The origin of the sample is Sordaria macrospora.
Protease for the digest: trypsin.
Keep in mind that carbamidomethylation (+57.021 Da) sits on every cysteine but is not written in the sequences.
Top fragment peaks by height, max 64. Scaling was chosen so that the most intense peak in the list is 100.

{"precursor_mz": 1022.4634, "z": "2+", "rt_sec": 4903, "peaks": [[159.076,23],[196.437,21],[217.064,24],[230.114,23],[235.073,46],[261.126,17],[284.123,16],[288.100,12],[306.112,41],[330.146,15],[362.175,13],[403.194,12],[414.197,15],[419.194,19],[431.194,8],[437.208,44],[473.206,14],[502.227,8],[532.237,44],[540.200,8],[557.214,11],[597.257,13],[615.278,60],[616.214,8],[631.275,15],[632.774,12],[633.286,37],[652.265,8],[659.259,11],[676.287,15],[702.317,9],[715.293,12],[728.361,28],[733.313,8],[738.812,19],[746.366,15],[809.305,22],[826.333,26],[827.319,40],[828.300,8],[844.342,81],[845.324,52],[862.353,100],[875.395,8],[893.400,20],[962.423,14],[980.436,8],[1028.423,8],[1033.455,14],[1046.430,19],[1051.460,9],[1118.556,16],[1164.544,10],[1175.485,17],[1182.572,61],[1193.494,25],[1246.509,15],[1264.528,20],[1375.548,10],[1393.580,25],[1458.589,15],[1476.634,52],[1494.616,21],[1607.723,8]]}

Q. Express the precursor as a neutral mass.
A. 2042.912 Da, the result of (m/z minus 1.00728) times 2.

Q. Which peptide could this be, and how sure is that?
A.
- TQGSSNTGEPSFAETIM(ox)SAL 99%

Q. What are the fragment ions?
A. int. TG = 159.076; int. M(ox)S-H2O = 217.064; b2 = 230.114; int. M(ox)S = 235.073; int. IM(ox) = 261.126; int. GEP = 284.123; int. M(ox)SA-H2O = 288.100; int. M(ox)SA = 306.112; int. TIM(ox) = 362.175; int. PSFA = 403.194; y4-H2O = 419.194; y4 = 437.208; int. PSFAE = 532.237; int. PSFAET = 633.286; b7-NH3 = 659.259; b7 = 676.287; b8-H2O = 715.293; b8 = 733.313; b9-H2O = 844.342; b9-NH3 = 845.324; b9 = 862.353; b11-H2O = 1028.423; b11 = 1046.430; y11-H2O = 1164.544; b12-H2O = 1175.485; y11 = 1182.572; b12 = 1193.494; b13-H2O = 1246.509; b13 = 1264.528; b14 = 1393.580; b15-H2O = 1476.634; b15 = 1494.616; b16 = 1607.723

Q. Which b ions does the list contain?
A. b2, b7, b8, b9, b11, b12, b13, b14, b15 and b16.

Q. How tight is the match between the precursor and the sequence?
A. Calc. m/z 1022.4624, error +1.0 ppm.